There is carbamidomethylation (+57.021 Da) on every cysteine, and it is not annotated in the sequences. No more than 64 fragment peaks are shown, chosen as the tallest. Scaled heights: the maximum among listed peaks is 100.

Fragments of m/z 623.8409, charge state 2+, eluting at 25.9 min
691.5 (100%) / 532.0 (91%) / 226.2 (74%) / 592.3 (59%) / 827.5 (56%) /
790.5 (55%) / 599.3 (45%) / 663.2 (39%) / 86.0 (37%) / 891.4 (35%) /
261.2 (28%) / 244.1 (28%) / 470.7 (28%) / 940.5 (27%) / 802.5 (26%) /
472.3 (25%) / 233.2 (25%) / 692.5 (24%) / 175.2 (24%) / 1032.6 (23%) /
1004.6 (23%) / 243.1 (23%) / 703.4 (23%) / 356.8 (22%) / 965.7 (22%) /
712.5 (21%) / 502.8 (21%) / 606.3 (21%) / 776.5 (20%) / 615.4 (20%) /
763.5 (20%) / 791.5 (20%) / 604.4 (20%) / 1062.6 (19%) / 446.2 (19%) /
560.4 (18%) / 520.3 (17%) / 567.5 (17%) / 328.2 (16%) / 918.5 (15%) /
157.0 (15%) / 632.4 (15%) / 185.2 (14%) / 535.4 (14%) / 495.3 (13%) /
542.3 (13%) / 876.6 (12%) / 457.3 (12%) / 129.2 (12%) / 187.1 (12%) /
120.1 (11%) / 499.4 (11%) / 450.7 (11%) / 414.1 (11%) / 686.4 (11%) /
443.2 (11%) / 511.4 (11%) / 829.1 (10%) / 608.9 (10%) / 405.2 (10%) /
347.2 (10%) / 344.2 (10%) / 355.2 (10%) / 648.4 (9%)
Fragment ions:
| m/z | ion |
|---|---|
| 691.5 | y7+ |
| 790.5 | y8+ |
| 692.5 | y7+ iso1 |
| 175.2 | y1+ |
| 1032.6 | y10+ |
| 712.5 | b7-H2O+ |
| 791.5 | y8+ iso1 |
| 604.4 | y6+ |
| 567.5 | y11++ |
| 918.5 | y9+ |
| 457.3 | b4+ |
| 187.1 | a2+ |
| 499.4 | y5-H2O+ |
| 347.2 | y3+ |
Sequences that fit:
1. LTNQVSSGLTAR (confidence 99%)
Intensity explained: 24%; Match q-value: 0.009; Protein: Uncharacterized protein (TGME49_224700, S8F0H4); Location: 1630-1641; Protein's organism: Toxoplasma gondii; Precursor neutral mass: 1245.667 Da

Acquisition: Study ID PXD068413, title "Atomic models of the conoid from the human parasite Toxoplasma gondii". The specimen is from Toxoplasma gondii. The protease here was trypsin. The instrument in this experiment was Orbitrap Eclipse. Fragments were measured at unit resolution, so match them within 0.5 m/z.